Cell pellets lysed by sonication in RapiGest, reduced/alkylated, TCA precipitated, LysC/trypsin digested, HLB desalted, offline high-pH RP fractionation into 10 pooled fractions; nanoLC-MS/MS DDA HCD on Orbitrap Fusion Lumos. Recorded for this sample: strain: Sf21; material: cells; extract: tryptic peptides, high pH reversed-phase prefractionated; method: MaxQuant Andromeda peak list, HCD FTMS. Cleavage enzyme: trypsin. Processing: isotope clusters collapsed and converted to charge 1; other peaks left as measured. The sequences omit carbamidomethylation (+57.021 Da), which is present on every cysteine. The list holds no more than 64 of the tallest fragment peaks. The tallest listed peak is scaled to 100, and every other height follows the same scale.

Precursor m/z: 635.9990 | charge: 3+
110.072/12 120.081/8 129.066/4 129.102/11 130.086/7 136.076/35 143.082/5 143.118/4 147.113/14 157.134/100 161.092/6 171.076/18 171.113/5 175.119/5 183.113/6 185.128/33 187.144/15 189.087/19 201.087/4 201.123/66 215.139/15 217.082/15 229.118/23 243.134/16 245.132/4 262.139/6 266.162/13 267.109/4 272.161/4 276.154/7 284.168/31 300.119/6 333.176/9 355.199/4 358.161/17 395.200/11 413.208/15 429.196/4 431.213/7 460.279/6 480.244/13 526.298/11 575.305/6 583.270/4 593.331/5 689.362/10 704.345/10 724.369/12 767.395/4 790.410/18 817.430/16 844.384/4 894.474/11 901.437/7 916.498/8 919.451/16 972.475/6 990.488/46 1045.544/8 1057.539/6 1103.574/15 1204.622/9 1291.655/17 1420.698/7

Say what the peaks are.
147.113 (y1); 284.168 (y2); 526.298 (y4); 689.362 (y5); 790.410 (y6); 919.451 (y7); 990.488 (y8); 1103.574 (y9); 1204.622 (y10); 1291.655 (y11); 1420.698 (y12); 767.395 (y13^2); 185.128 (b2); 272.161 (b3); 916.498 (b9); 129.102 (y1-H2O); 130.086 (y1-NH3); 266.162 (y2-H2O); 395.200 (y3-H2O); 901.437 (y7-H2O); 972.475 (y8-H2O); 355.199 (b4-H2O); 157.134 (a2); 161.092 (ST-CO internal); 171.076 (ST-H2O internal); 183.113 (LS-H2O internal); 187.144 (TL-CO internal); 189.087 (ST internal); 201.087 (AE internal); 201.123 (LS internal); 215.139 (TL internal); 217.082 (ES internal); 243.134 (LE internal); 267.109 (EH internal); 431.213 (STLE internal); 110.072 (H immonium); 136.076 (Y immonium)

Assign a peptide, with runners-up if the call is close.
ALSTLESTIAETYLEHK
Reliability: 99%

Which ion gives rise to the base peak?
The signal at m/z 157.134 corresponds to a2, namely the first 2 residues (AL), charge 1+, minus CO.

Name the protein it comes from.
Exocyst complex component 2 (LOC118262775, A0A9R0DUR2, Spodoptera frugiperda), residues 709 to 725; number of other genes with the same peptide: 2.

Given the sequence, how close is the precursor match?
m/z (calc) = 635.9983; error = +1.1 ppm.

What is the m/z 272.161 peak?
m/z 272.161 represents b3, namely the first 3 residues (ALS), charge 1+.